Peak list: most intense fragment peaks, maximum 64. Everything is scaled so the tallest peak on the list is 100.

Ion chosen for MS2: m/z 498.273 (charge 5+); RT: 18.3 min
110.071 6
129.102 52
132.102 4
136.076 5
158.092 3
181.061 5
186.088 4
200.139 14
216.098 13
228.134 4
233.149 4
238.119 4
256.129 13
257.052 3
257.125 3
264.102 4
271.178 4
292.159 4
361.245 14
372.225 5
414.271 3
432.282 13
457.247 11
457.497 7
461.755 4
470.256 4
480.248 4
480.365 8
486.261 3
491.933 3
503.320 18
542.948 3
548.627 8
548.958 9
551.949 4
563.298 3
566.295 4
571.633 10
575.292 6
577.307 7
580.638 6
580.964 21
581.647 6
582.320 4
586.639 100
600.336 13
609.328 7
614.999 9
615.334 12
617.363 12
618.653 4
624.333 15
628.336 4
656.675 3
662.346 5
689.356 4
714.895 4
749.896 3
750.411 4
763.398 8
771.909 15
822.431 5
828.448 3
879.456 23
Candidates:
1) SQNTKRESGRKVQSGNINAAKTI | fairly high
Formula: C101H179N37O36 | Share of listed intensity explained: 51% | Cleavages seen: 10 of 22 | Source protein: T-complex protein 1 subunit gamma (CCT3, P49368) | Residues: 11-33 | Species: Homo sapiens | Observed mass: 2486.329 Da | Stretches of unproven order: S1-Q2, N3-Q13, S14-G15
Peaks accounted for:
110.071 6 ?
129.102 52 ?
132.102 4 y1
136.076 5 ?
158.092 3 int(NA-CO)
181.061 5 ?
186.088 4 int(NA)
200.139 14 int(AK)
216.098 13 b2
228.134 4 int(VQ)
233.149 4 y2
238.119 4 ?
256.129 13 ?
257.052 3 ?
257.125 3 int(NAA)
264.102 4 ?
271.178 4 int(AAK)
292.159 4 ?
361.245 14 y3
372.225 5 int(AAKT)
414.271 3 y4-H2O
432.282 13 y4
457.247 11 ?
457.497 7 ?
461.755 4 ?
470.256 4 ?
480.248 4 ?
480.365 8 ?
486.261 3 y10-NH3++
491.933 3 ?
503.320 18 y5
542.948 3 ?
548.627 8 b15+++
548.958 9 b15+++ 13C
551.949 4 ?
563.298 3 ?
566.295 4 ?
571.633 10 ?
575.292 6 ?
577.307 7 ?
580.638 6 ?
580.964 21 ?
581.647 6 ?
582.320 4 ?
586.639 100 b16+++
600.336 13 y6-NH3
609.328 7 ?
614.999 9 ?
615.334 12 ?
617.363 12 y6
618.653 4 ?
624.333 15 b17+++
628.336 4 ?
656.675 3 ?
662.346 5 b18+++
689.356 4 ?
714.895 4 ?
749.896 3 ?
750.411 4 b13++
763.398 8 ?
771.909 15 ?
822.431 5 b15++
828.448 3 ?
879.456 23 b16++

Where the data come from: The study's record names Escherichia coli and Homo sapiens. Sample conditions: strain: A549; material: cells. Digestion protocol: none (no protease). Fragmentation: HCD; instrument: Orbitrap Exploris 480.